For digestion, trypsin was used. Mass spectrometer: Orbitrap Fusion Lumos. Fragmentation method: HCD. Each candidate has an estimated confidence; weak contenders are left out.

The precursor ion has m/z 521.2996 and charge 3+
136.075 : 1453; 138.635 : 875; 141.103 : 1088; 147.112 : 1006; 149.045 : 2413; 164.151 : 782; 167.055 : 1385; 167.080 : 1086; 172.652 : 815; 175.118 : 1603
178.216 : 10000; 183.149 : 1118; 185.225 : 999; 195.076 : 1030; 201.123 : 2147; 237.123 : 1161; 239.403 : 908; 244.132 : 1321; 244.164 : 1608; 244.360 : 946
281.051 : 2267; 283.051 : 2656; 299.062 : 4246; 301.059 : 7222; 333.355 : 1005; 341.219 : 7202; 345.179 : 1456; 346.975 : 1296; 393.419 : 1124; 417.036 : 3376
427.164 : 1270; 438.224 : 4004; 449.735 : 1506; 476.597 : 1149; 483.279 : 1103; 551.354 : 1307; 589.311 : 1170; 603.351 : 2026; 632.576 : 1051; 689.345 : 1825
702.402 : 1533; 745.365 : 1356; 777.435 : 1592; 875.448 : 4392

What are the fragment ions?
147.112 y1, 244.164 y2, 341.219 y3, 551.354 y5, 603.351 y10++, 449.735 b6++, 136.075 immonium Y

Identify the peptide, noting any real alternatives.
  NK[+114.0429]YQIHIPLPPK	almost certain